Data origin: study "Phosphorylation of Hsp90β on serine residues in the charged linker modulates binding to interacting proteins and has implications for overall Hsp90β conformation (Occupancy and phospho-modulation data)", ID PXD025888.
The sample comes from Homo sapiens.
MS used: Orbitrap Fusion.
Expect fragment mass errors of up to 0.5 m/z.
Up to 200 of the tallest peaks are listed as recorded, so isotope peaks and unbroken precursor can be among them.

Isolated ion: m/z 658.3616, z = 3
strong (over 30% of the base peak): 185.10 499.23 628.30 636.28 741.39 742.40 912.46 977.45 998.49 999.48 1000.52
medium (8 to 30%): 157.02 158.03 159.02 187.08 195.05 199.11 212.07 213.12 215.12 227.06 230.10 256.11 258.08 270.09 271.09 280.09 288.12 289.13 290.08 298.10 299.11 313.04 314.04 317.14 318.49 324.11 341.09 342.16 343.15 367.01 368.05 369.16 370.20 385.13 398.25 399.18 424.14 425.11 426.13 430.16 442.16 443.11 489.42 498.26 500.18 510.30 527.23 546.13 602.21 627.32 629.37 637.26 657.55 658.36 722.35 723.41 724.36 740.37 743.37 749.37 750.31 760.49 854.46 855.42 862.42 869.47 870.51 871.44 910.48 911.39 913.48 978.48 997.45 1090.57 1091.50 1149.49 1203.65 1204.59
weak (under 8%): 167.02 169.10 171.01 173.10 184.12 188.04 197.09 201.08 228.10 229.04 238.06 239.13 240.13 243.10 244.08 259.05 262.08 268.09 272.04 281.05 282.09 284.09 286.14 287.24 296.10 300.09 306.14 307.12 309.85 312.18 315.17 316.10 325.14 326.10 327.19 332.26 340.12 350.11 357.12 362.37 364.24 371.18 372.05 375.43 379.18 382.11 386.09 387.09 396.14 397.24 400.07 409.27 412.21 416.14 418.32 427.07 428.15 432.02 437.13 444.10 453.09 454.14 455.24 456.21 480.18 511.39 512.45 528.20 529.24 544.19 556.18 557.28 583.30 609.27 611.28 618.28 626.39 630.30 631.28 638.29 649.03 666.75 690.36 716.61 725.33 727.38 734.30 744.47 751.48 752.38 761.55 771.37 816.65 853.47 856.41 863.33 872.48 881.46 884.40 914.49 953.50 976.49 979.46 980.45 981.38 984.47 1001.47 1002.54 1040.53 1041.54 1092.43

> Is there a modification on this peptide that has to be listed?
Yes, report a heavy SILAC label on R18.

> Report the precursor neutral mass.
Take the m/z, subtract 1.00728, multiply what remains by 3, and you get 1972.063 Da.

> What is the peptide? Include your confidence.
  NPELSTQLIDIIHTAAAR[Label:13C(6)15N(4)], 99%

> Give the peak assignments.
185.10 -> y1 | 195.05 -> b2-NH3 | 212.07 -> b2 | 256.11 -> y2 | 324.11 -> b3-NH3 | 327.19 -> y3 | 341.09 -> b3 | 398.25 -> y4 | 454.14 -> b4 | 489.42 -> y9^2 | 499.23 -> y5 | 500.18 -> y5 isotope | 636.28 -> y6 | 637.26 -> y6 isotope | 749.37 -> y7 | 750.31 -> y7 isotope | 760.49 -> y14^2 | 862.42 -> y8 | 863.33 -> y8 isotope | 977.45 -> y9 | 1090.57 -> y10 | 1091.50 -> y10 isotope | 1203.65 -> y11 | 1204.59 -> y11 isotope

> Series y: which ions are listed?
y1, y2, y3, y4, y5, y6, y7, y8, y9, y10, y11 and y14.

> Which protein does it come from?
Testis-expressed protein 10 (TEX10, Q9NXF1), residues 566 to 583.

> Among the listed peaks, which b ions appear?
b2, b3 and b4.